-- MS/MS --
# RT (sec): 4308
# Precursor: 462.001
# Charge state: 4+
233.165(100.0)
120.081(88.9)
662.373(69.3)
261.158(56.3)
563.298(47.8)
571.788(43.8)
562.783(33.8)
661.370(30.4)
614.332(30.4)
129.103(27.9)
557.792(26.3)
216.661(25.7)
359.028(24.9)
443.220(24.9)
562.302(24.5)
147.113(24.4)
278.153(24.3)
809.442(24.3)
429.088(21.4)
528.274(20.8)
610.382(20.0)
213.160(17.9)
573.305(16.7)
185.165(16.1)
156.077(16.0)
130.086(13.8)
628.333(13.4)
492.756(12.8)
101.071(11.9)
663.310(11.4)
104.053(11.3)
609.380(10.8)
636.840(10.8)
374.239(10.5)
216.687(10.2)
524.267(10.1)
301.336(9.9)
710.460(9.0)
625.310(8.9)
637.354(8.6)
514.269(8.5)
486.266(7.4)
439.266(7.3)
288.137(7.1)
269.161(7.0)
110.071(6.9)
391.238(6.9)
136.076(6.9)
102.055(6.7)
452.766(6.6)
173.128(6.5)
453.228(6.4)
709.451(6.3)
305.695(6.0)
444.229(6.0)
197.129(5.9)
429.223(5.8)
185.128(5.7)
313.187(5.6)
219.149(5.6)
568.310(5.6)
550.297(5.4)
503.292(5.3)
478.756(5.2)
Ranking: {"RQWREEVASLQAIMK": "confident"}
Molecular formula: C80H133N25O23S | Monoisotopic mass: 1843.9727 Da | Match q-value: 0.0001 | Organism: Mus musculus | Measured neutral mass: 1843.975 Da | Residues whose order the peaks leave open: R1-E6, Q11-A12
What each peak is: 101.071 (imm Q) | 102.055 (imm E) | 104.053 (imm M) | 129.103 (y(1)-18) | 130.086 (y(1)-17) | 147.113 (y(1)) | 278.153 (y(2)) | 313.187 (int LQA) | 391.238 (y(3)) | 443.220 (b(6)^2+) | 444.229 (int QAIM) | 492.756 (b(7)^2+) | 528.274 (b(8)^2+) | 562.783 (b(9)-18^2+) | 571.788 (b(9)^2+) | 573.305 (y(5)-17) | 628.333 (b(10)^2+)
Apparently also in the isolation window: RISEQFTAMFR/3 at m/z 462.57, with 453.228 (y(3)) | 486.266 (b(4)) | 524.267 (y(4)) | 625.310 (y(5))

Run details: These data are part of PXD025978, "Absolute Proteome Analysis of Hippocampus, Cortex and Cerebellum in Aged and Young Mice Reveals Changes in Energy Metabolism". Species: Mus musculus. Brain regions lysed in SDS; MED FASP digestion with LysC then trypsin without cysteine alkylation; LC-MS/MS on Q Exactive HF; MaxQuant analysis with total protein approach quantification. Experimental condition: strain: C57BL/10J; extract: SDS lysate, MED FASP LysC and trypsin digest. Digestion protease: trypsin. The mass spectrometer used was Q Exactive HF, with HCD as the fragmentation method.